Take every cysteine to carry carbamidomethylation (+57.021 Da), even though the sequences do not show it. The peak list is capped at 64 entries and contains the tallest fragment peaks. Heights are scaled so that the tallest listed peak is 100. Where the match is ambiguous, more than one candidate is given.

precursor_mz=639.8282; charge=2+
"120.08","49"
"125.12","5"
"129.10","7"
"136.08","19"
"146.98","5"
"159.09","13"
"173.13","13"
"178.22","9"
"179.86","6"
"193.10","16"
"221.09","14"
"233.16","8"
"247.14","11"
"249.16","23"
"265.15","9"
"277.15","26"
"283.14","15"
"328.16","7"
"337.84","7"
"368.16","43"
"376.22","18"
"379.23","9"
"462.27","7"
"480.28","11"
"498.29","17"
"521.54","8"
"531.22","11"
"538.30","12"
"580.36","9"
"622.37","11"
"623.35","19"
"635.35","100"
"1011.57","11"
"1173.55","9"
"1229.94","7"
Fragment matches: y_3 (328.16) | y_5 (538.30) | y_6 (635.35) | b_2 (221.09) | b_3 (368.16) | b_4 (531.22) | a_2 (193.10) | internal YI-CO (249.16) | internal YI (277.15) | internal PPLA (379.23) | internal PPLAT (480.28) | imm(F) (120.08) | imm(Y) (136.08)
Plausible peptides:
- GYFYIPPLATH - 0.99
Calculated monoisotopic mass: 1277.6445 Da; Mass error: -2.0 ppm; Explained intensity: 60%; Bonds covered: 6 of 10; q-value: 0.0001; Protein match: Membrane cofactor protein (CD46, P15529); Residues: 67-77

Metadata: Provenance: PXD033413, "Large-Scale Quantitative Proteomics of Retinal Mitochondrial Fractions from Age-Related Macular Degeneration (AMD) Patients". The specimen is from Homo sapiens. Experimental condition: material: retinal pigment epithelium, organelle-enriched fraction; clinical group: early AMD (Minnesota Grading System stage 2). Proteins were subjected to digestion with trypsin. The instrument was Orbitrap Fusion Lumos.